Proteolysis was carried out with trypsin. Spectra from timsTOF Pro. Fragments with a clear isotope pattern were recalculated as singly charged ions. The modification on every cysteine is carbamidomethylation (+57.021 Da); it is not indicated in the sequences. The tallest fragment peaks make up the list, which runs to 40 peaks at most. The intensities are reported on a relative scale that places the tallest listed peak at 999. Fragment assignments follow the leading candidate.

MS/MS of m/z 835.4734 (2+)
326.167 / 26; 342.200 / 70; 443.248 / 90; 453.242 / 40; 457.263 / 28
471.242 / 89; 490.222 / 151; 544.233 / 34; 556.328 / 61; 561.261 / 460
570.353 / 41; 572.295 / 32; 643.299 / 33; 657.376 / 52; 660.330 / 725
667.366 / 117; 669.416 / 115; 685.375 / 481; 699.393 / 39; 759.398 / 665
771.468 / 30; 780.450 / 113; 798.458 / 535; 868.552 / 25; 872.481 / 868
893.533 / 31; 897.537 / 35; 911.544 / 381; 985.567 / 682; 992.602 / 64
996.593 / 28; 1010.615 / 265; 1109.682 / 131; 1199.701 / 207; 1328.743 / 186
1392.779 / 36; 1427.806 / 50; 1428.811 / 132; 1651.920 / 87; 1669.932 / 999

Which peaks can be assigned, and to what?
  490.222 y4
  561.261 y5 +A
  660.330 y6 +V
  759.398 y7 +V
  872.481 y8 +L
  985.567 y9 +I
  1199.701 y10 +K[+86.0368]
  1328.743 y11 +E
  1427.806 y12 +V
  342.200 b3 +EIV
  471.242 b4 +E
  685.375 b5 +K[+86.0368]
  798.458 b6 +I
  911.544 b7 +L
  1010.615 b8 +V
  1109.682 b9 +V
  544.233 y5-NH3
  643.299 y6-NH3
  667.366 b5-H2O
  780.450 b6-H2O
  893.533 b7-H2O
  992.602 b8-H2O
  443.248 a4
  657.376 a5
  1669.932 p
  457.263 int(EK[+86.0368]I)
  556.328 int(IVEK[+86.0368])

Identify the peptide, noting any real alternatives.
- EIVEK[+86.0368]ILVVADNNK, probability 90%

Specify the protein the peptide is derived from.
Plastin-1 (Pls1, Q3V0K9), residues 54 to 67.

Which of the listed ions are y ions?
y4, y5, y6, y7, y8, y9, y10, y11 and y12.

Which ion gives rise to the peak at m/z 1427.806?
Peak at m/z 1427.806, assigned y12: the last 12 residues (VEKILVVADNNK), charge 1+.

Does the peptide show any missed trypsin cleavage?
It has none.